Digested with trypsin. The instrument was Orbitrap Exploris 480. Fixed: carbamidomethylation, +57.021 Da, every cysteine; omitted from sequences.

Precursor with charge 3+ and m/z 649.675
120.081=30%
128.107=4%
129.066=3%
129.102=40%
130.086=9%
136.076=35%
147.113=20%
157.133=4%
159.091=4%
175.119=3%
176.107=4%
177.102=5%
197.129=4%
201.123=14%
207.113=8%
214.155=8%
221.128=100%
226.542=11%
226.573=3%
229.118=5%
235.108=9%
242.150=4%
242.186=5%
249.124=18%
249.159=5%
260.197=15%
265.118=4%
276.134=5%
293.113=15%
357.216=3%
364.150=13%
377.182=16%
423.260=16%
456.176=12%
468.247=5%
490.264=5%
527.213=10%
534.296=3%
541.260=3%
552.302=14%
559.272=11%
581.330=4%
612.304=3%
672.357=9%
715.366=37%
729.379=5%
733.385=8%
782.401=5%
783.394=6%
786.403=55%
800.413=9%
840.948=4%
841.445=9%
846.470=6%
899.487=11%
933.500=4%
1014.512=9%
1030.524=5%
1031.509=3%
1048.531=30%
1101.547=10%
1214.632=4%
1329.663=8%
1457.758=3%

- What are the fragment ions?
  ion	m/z
y1 +K	147.113
y2 +I	260.197
y3 +Y	423.260
y4 +E	552.302
y5 +Y	715.366
y6 +A	786.403
y7 +I	899.487
y8 +D	1014.512
y9 +S	1101.547
y10 +L	1214.632
y11 +D	1329.663
y12 +K	1457.758
y12^2	729.379
b2 +TF	249.124
b3 +Q	377.182
b4 +I	490.264
b6 +KD	733.385
b7 +L	846.470
b8 +S	933.500
b9 +D	1048.531
y1-H2O	129.102
y1-NH3	130.086
y2-H2O	242.186
y4-H2O	534.296
y14-H2O^2	840.948
y14-NH3^2	841.445
b9-H2O	1030.524
b9-NH3	1031.509
a2	221.128
int LS	201.123
int AY-CO	207.113
int QI-CO	214.155
int DL	229.118
int AY	235.108
int QI	242.150
int YE-CO	265.118
int FQ	276.134
int YE	293.113
int IKD	357.216
int AYE	364.150
int YEY	456.176
int AYEY	527.213
imm(F)	120.081
imm(Y)	136.076

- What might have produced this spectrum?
  TFQIKDLSDIAYEYIK
Confidence: 99%
Could also be: n/a

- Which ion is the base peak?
  m/z 221.128 corresponds to a2, i.e. the first 2 residues (TF), charge 1+, minus CO.

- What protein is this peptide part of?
  Uncharacterized protein (Ferpe_0954, H9UC21), residues 89 to 104.